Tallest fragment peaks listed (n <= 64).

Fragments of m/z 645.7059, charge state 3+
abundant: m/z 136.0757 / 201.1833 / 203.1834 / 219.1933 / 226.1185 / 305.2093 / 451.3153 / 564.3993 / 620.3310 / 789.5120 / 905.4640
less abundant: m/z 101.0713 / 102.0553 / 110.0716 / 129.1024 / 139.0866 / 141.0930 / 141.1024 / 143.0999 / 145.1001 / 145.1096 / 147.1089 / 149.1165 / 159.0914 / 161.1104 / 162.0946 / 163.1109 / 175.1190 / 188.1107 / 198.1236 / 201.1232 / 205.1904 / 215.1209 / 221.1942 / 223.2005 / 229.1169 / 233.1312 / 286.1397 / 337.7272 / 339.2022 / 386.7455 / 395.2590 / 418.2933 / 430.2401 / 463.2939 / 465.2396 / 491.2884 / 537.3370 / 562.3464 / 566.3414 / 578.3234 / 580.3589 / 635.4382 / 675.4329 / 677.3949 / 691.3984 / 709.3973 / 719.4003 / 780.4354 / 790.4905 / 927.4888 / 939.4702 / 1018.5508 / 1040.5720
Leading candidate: [iTRAQ8plex]-WEVADLQPQLK[iTRAQ8plex], probability 99%
Modified residues: an iTRAQ 8-plex tag on the N-terminus and an iTRAQ 8-plex tag on K11
Elemental formula: C75[13C]14H143N21[15N]2O24
Precursor error: -6.6 ppm
Bond coverage: 8 of 10
From protein: Cytochrome b-c1 complex subunit 2, mitochondrial (UQCRC2, P22695)
Location: 149-159
Ion assignments: 101.0713 -> Q immonium; 102.0553 -> E immonium; 159.0914 -> W immonium; 286.1397 -> int VAD; 305.2093 -> tag ion; 339.2022 -> int LQP; 386.7455 -> y(4)-NH3^2; 395.2590 -> y(4)^2; 451.3153 -> y(1); 463.2939 -> a(1); 491.2884 -> b(1); 564.3993 -> y(2); 620.3310 -> b(2); 675.4329 -> y(3)-NH3; 691.3984 -> a(3); 719.4003 -> b(3); 789.5120 -> y(4); 905.4640 -> b(5); 1018.5508 -> b(6)

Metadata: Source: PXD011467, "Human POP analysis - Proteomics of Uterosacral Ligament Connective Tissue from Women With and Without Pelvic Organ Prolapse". Derived from Homo sapiens. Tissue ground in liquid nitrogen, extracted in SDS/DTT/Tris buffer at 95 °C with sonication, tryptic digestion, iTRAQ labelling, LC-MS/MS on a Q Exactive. Recorded for this sample: material: uterosacral ligament connective tissue. The sample was digested using trypsin. Mass spectrometer used: Q Exactive.